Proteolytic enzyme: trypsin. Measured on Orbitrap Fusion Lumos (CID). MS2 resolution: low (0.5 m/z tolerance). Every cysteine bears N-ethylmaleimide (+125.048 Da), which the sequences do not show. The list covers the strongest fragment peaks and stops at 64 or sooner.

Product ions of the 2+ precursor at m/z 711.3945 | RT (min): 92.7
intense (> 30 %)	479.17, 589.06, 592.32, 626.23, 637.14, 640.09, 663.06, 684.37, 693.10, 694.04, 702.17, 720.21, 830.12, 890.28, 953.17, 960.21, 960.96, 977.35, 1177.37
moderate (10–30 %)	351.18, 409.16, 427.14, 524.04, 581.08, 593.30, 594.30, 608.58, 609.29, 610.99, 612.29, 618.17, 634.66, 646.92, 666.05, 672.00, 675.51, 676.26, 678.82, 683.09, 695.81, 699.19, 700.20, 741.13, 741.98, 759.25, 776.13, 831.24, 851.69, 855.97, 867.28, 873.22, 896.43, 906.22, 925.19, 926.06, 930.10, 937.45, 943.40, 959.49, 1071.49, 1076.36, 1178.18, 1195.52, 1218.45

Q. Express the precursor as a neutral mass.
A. 1420.774 Da, from (m/z − 1.00728) × 2.

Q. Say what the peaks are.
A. y3 +FGK at 351.18, y4 +Q at 479.17, y5 +I at 592.32, y6 +A at 663.06, y7 +L at 776.13, y8 +N at 890.28, y9 +S at 977.35, y10 +V at 1076.36, y11 +T at 1177.37, y11^2 at 589.06, b7 at 759.25, b8 +A at 830.12, b9 +I at 943.40, b10 +Q at 1071.49, b11 +F at 1218.45, b4-18 at 427.14, b7-18 at 741.13, b9-18 at 925.19, parent-18^2 at 702.17, y5 isotope at 593.30, b8 isotope at 831.24, b9-18 isotope at 926.06, y11 isotope at 1178.18

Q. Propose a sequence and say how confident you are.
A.
* MITVSNLAIQFGK [99%]

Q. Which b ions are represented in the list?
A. b7, b8, b9, b10 and b11.